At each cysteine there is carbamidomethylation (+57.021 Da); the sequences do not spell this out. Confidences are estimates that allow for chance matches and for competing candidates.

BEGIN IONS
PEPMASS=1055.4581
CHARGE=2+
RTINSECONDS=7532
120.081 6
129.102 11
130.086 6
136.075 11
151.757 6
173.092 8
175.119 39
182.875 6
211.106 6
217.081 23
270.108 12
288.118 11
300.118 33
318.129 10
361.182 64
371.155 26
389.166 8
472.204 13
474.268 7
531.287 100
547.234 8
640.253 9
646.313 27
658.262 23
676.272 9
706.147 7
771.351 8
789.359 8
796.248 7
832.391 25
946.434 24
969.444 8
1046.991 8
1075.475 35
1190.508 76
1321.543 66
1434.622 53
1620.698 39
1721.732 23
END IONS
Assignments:
| m/z | ion |
|---|---|
| 175.119 | y1 +R |
| 361.182 | y3 +GE |
| 474.268 | y4 +I |
| 531.287 | y5 +G |
| 646.313 | y6 +D |
| 832.391 | y7 +W |
| 946.434 | y8 +N |
| 1190.508 | y10 +ED |
| 1321.543 | y11 +M |
| 1434.622 | y12 +L |
| 1620.698 | y14 +GE |
| 1721.732 | y15 +T |
| 217.081 | b2 +TD |
| 318.129 | b3 +T |
| 389.166 | b4 +A |
| 547.234 | b6 +TG |
| 676.272 | b7 +E |
| 789.359 | b8 +L |
| 300.118 | b3-H2O |
| 371.155 | b4-H2O |
| 472.204 | b5-H2O |
| 658.262 | b7-H2O |
| 771.351 | b8-H2O |
| 173.092 | TA internal |
| 270.108 | DTA-H2O internal |
| 288.118 | DTA internal |
Likeliest peptide: TDTATGELMEDNWDGIGER (95%)
Mods: none | Chemical formula: C86H132N24O36S | Precursor error: +2.8 ppm | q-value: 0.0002

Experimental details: Recorded for this sample: organism: microbial mat metagenome (Epsilon- and Gammaproteobacteria); material: filamentous microbial biofilm; setting: shallow-water marine gas vent, about 3 m depth; extract: total protein, Laemmli buffer and urea, in-gel trypsin digest; method: label-free nanoLC-MS/MS, C18, Q Exactive HF, data-dependent acquisition. Proteins were proteolysed with trypsin.